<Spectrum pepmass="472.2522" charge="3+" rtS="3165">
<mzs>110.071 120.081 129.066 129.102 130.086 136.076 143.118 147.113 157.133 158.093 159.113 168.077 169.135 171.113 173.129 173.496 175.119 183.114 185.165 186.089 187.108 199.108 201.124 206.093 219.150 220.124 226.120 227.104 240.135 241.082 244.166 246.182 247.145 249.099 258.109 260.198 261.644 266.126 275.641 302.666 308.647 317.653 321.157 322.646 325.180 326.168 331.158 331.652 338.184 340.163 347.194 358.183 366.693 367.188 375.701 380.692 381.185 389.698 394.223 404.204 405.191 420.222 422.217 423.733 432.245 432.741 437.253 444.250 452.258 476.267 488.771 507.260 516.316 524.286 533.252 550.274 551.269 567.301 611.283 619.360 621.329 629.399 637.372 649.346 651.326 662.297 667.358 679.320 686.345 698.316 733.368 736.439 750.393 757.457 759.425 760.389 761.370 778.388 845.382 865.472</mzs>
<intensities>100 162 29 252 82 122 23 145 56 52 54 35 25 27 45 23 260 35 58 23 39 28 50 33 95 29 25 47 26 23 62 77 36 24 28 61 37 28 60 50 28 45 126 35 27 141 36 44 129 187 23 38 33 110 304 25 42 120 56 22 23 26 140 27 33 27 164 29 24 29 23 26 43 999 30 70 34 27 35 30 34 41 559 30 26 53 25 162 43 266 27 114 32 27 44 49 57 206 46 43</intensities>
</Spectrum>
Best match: (fo)-KQHQEVISVYR (45%) / K(fo)QHQEVISVYR (10%)
Matched peaks under the best match: [(110.071, "H immonium"), (129.102, "a1"), (136.076, "Y immonium"), (158.093, "y1-NH3"), (159.113, "int SV-CO"), (173.129, "int IS-CO"), (175.119, "y1"), (183.114, "int IS-H2O"), (187.108, "int SV"), (201.124, "int IS"), (258.109, "int QE"), (266.126, "int QH"), (275.641, "b4++"), (321.157, "y2-NH3"), (331.158, "b5-H2O++"), (331.652, "b5-NH3++"), (338.184, "y2"), (340.163, "b5++"), (380.692, "b6-H2O++"), (381.185, "b6-NH3++"), (389.698, "b6++"), (394.223, "a3"), (404.204, "b3-H2O"), (405.191, "b3-NH3"), (420.222, "y3-NH3"), (422.217, "b3"), (437.253, "y3"), (507.260, "y4-NH3"), (524.286, "y4"), (533.252, "b4-NH3"), (550.274, "b4"), (619.360, "y5-H2O"), (637.372, "y5"), (651.326, "a5"), (662.297, "b5-NH3"), (679.320, "b5"), (736.439, "y6"), (750.393, "a6"), (778.388, "b6")]

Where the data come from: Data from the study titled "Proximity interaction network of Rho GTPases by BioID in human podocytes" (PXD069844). This sample is of Homo sapiens origin. Recorded for this sample: material: immortalized podocytes, streptavidin pulldown; treatment: BioID bait Rac1; genotype: nucleotide-free mutant. The peptides result from digestion with trypsin. Data acquired on Orbitrap Fusion.